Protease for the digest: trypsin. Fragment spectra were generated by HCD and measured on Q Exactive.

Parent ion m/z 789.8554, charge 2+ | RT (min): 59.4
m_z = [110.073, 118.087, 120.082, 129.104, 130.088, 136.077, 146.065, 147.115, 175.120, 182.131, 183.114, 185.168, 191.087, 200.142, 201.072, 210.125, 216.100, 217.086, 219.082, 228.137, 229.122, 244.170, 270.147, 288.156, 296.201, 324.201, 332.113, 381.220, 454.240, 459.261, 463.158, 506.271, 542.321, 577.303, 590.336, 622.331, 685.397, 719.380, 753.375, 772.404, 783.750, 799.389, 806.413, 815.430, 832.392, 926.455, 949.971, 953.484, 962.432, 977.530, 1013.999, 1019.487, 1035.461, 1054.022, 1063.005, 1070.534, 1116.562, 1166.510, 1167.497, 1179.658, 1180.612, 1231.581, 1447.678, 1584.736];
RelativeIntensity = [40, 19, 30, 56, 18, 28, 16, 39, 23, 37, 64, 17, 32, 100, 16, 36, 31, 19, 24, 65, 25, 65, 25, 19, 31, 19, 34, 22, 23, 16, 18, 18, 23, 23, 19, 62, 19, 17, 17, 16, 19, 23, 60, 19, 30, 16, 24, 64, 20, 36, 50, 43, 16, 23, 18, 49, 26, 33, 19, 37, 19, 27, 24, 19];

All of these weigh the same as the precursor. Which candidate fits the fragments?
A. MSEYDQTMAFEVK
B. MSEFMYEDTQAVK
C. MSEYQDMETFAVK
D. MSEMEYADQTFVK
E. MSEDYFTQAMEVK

Candidate E. Per candidate, the matched b and y ions number 4 for A, 3 for B, 3 for C, 3 for D and 8 for E.

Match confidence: firm
Fragment matches:
- 147.115: y1 +K
- 506.271: y4 +MEV
- 577.303: y5 +A
- 806.413: y7 +TQ
- 953.484: y8 +F
- 1116.562: y9 +Y
- 1231.581: y10 +D
- 1447.678: y12 +SE
- 219.082: b2 +MS
- 463.158: b4 +ED
- 129.104: y1-H2O
- 130.088: y1-NH3
- 201.072: b2-H2O
- 191.087: a2
- 332.113: int SED
- 120.082: imm F
- 136.077: imm Y